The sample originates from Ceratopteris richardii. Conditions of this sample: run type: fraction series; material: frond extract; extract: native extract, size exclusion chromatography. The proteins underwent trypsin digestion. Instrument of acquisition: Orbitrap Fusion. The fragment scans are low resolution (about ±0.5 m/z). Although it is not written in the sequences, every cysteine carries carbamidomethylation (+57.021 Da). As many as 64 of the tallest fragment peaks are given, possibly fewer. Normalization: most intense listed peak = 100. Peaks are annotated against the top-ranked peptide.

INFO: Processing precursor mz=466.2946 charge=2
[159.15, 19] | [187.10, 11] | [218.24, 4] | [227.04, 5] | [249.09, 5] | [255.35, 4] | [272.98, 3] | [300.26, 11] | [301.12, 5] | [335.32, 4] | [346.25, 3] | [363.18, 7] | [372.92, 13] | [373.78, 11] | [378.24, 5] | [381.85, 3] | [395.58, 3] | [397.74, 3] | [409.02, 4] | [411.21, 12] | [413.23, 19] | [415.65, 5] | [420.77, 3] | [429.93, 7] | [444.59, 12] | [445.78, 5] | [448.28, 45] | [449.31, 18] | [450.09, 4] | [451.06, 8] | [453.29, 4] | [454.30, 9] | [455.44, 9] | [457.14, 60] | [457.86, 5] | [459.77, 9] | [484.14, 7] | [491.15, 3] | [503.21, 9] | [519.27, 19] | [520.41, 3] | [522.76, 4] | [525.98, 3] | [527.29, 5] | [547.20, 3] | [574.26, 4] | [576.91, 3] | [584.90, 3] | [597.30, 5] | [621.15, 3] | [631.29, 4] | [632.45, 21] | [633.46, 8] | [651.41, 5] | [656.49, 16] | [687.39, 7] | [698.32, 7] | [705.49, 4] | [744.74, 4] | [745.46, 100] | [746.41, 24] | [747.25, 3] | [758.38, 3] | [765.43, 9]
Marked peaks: 159.15 [a2], 187.10 [b2], 300.26 [b3], 335.32 [y3], 413.23 [b4], 448.28 [y4], 449.31 [y4 M+1], 457.14 [p-H2O^2+], 519.27 [y5], 520.41 [y5 M+1], 597.30 [b6], 632.45 [y6], 633.46 [y6 M+1], 745.46 [y7], 746.41 [y7 M+1]
Possible sequences:
- SVILALTSK	confident
Modified residues: none; Formula: C42H78N10O13; Theoretical neutral mass: 930.5750 Da; Matched intensity: 57%; Backbone bonds with an ion: 5 of 8; Observed mass: 930.575 Da; Order taken from the database: S1-V2, T7-K9